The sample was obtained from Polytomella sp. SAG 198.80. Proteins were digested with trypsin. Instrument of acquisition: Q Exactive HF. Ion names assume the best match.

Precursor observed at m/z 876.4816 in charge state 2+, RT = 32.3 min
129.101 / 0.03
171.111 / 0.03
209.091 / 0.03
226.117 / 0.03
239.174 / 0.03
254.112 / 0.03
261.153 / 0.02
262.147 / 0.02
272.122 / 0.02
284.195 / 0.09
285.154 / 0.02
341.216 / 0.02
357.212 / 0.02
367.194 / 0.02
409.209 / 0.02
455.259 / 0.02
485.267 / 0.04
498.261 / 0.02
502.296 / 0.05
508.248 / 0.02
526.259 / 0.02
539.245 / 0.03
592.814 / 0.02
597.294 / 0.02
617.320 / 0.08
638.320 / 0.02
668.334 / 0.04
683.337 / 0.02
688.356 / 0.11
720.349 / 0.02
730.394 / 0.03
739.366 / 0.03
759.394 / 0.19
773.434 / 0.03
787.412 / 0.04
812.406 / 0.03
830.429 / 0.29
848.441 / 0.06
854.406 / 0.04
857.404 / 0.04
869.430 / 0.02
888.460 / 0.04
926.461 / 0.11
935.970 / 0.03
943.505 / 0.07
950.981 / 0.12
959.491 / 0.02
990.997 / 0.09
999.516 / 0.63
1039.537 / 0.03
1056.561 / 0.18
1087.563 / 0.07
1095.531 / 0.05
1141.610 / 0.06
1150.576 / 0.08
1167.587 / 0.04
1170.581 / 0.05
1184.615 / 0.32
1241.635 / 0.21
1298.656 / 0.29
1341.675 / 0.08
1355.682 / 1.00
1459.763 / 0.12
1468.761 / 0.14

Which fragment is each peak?
261.153 [y2 +NK], 502.296 [y4 +QL], 617.320 [y5 +D], 688.356 [y6 +A], 759.394 [y7 +A], 830.429 [y8 +A], 943.505 [y9 +L], 1087.563 [y11 +SG], 1184.615 [y12 +P], 592.814 [y12++], 1241.635 [y13 +G], 1298.656 [y14 +G], 1355.682 [y15 +G], 1468.761 [y16 +I], 171.111 [b2 +VA], 284.195 [b3 +I], 129.101 [y1-H2O], 357.212 [y3-NH3], 485.267 [y4-NH3], 1167.587 [y12-NH3], 285.154 [int(IGGG)], 341.216 [int(IIGG)]

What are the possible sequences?
1) VAIIGGGPSGLAAADQLNK, probability 0.99